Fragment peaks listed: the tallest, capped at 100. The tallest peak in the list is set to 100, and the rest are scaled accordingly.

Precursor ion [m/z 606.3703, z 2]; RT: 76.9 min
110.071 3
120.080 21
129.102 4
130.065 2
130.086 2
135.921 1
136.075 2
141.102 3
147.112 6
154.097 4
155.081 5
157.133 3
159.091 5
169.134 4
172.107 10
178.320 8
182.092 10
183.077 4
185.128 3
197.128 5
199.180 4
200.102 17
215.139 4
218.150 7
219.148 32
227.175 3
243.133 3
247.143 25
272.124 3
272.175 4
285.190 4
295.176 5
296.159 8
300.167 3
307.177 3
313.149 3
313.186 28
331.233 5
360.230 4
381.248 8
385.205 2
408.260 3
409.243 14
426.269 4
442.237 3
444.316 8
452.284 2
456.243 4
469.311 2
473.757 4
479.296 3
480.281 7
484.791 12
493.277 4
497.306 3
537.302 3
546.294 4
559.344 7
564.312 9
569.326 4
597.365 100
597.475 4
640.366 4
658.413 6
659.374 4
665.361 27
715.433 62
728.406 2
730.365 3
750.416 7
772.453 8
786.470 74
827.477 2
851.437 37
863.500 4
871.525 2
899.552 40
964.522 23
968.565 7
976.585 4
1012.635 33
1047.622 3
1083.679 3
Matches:
  QALLAGVDILAK [almost certain]
Mods: none
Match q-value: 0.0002
Neutral mass: 1210.726 Da
Order taken from the database: none
Identified fragments: y1 (147.112), y2 (218.150), y3 (331.233), y4 (444.316), y5 (559.344), y6 (658.413), y7 (715.433), y8 (786.470), y9 (899.552), y10 (1012.635), y11 (1083.679), b2 (200.102), b3 (313.186), b4 (426.269), b5 (497.306), y1-18 (129.102), y1-17 (130.086), b2-18 (182.092), b2-17 (183.077), b3-18 (295.176), b3-17 (296.159), b4-18 (408.260), b4-17 (409.243), b5-18 (479.296), b5-17 (480.281), b6-17 (537.302), b8-18 (750.416), b9-18 (863.500), b10-18 (976.585), b11-18 (1047.622), a2 (172.107), a3 (285.190), a5 (469.311), parent-18^2 (597.365), internal-AL-28 (157.133), internal-AL (185.128), internal-LL-28 (199.180), internal-LL (227.175), internal-GVD (272.124), internal-GVDI (385.205)
Further peaks fit a co-eluting peptide: FVIWTAGAFAK [z=2] - b2 (247.143), b3 (360.230), y5 (493.277), y6 (564.312), y7 (665.361), y8 (851.437), y9 (964.522)

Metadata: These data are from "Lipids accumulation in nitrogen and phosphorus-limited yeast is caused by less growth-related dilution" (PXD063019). The study's record names Yarrowia lipolytica and Rhodotorula toruloides. Sample details: strain: IFO0880; material: cells; method: label-free data-dependent acquisition, Orbitrap Fusion Lumos. For digestion, trypsin was used. Fragmentation was done with HCD.